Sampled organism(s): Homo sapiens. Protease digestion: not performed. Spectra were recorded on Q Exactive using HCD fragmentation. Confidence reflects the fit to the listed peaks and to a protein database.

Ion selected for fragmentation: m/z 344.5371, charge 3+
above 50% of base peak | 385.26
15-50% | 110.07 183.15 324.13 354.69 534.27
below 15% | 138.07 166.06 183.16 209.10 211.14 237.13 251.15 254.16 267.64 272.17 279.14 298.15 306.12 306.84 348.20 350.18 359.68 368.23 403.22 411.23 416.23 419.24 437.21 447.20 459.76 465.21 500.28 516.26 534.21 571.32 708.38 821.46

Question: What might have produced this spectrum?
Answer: IPIHADPRL (confidence 0.99)

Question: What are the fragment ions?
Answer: 385.26: y3 | 324.13: int. HAD | 534.27: int. PIHAD | 354.69: y6^2 | 183.15: a2 | 110.07: imm(H) | 459.76: y8^2 | 708.38: y6 | 306.84: y8^3 | 348.20: int. PIH | 571.32: y5 | 254.16: int. PR | 437.21: int. IHAD | 411.23: y7^2 | 211.14: b2 | 251.15: int. IH | 209.10: int. HA | 368.23: y3-NH3 | 419.24: int. PIHA | 500.28: y4 | 821.46: y7